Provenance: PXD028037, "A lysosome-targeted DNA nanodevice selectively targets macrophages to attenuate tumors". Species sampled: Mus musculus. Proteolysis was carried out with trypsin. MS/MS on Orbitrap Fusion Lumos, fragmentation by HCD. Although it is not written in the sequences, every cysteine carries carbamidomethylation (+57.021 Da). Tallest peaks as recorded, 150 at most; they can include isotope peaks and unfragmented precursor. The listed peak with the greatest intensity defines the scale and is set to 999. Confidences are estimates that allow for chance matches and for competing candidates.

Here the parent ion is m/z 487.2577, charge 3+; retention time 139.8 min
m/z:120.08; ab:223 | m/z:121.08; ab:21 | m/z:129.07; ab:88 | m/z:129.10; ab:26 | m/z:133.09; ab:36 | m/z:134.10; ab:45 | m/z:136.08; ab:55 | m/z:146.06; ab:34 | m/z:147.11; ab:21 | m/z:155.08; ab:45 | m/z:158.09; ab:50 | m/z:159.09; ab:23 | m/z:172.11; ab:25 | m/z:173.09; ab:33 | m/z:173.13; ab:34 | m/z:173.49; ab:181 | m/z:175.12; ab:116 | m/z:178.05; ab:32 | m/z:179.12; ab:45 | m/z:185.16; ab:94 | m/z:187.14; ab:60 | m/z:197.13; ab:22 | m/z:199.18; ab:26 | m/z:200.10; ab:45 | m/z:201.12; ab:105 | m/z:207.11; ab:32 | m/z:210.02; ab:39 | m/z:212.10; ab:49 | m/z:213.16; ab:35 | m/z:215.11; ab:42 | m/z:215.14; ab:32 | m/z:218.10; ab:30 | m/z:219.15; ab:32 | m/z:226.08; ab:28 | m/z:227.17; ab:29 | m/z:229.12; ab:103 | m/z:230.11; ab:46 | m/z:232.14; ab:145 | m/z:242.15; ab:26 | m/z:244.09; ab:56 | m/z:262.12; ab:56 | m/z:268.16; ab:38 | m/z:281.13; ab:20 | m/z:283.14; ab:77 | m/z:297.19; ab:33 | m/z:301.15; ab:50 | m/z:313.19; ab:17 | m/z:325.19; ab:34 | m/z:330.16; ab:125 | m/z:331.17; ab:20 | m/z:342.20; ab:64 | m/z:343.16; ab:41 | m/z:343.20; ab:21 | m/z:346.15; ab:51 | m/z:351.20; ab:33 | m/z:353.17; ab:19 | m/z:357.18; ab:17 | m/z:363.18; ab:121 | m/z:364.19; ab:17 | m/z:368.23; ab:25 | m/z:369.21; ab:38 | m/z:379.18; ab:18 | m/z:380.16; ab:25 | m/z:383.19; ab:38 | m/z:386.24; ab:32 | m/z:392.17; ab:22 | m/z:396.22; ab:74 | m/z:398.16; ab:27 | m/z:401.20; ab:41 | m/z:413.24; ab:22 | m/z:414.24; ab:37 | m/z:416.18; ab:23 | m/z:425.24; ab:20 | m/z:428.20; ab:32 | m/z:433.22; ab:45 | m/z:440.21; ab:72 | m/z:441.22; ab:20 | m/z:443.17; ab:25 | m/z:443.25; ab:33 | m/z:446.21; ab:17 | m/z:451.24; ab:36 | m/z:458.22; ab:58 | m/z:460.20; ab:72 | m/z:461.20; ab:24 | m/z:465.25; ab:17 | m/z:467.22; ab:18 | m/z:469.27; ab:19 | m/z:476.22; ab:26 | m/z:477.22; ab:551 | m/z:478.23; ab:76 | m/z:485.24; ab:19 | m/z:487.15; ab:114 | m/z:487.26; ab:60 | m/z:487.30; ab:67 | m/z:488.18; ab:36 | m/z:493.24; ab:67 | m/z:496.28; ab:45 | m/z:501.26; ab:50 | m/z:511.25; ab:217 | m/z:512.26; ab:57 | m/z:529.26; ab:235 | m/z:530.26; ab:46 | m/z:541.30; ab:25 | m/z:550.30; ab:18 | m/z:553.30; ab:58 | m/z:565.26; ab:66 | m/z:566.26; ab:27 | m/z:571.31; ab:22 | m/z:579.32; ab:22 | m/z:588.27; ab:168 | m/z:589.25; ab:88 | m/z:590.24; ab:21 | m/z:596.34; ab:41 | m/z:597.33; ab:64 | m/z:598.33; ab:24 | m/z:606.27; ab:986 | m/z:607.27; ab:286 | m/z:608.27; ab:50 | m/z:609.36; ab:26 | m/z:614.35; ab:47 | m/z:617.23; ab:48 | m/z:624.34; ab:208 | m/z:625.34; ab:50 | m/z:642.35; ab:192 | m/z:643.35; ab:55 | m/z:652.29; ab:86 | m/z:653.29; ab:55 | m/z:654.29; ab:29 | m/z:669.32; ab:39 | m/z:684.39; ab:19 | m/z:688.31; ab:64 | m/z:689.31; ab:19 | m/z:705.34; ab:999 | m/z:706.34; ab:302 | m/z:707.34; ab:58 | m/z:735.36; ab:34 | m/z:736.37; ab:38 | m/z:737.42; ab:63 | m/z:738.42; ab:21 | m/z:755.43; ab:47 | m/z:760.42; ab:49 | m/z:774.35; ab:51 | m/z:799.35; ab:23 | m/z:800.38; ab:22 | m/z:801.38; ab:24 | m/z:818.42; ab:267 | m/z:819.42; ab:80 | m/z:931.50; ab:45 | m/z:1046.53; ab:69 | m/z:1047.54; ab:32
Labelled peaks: y6 = 705.34, y5 = 606.27, y4 = 477.22, y6 isotope = 706.34, y5 isotope = 607.27, y7 = 818.42, b6 = 529.26, b6-H2O = 511.25, b7-H2O = 624.34, b7 = 642.35, y2 = 232.14, internal-TLD = 330.16, y3 = 363.18, y1 = 175.12, internal-LD-CO = 201.12, internal-LD = 229.12, internal-LV-CO = 185.16, b2 = 129.07, y7 isotope = 819.42, b4-H2O = 283.14, y4 isotope = 478.23, b5-H2O = 396.22, y4-NH3 = 460.20, y9 = 1046.53, internal-LDI = 342.20, y6-NH3 = 688.31, b8-H2O = 737.42, precursor^3 = 487.26, internal-TL-CO = 187.14, y6 2nd isotope = 707.34, b6-H2O isotope = 512.26, internal-EN = 244.09, b7 isotope = 643.35, y3-NH3 = 346.15, y1-NH3 = 158.09, b7-H2O isotope = 625.34, b4 = 301.15, internal-GAT-H2O = 212.10, a7 = 614.35, b8 = 755.43, internal-GAT = 230.11, b6 isotope = 530.26, y8 = 931.50, b3 = 200.10, internal-AT-H2O = 155.08, y2-NH3 = 215.11, y7-NH3^2 = 401.20, internal-VEN = 343.16, b5 = 414.24, internal-LV = 213.16, internal-AT = 173.09, internal-TL = 215.14, a5 = 386.24, y9 isotope = 1047.54, internal-IL = 227.17, internal-EN-H2O = 226.08, internal-IL-CO = 199.18, a3 = 172.11, y7-NH3 = 801.38, y4-NH3 isotope = 461.20, y10-H2O^2 = 571.31, internal-TL-H2O = 197.13, b8-H2O isotope = 738.42, internal-TLD isotope = 331.17, y6-NH3 isotope = 689.31, y6^2 = 353.17, y3 isotope = 364.19
Assignment: AGATLDILVENMGR
Est. probability: 99%
Modified residues: none
Chemical formula: C61H106N18O21S
Share of listed intensity explained: 68%
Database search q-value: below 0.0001
Neutral mass: 1458.751 Da
Stretches of unproven order: A1-G2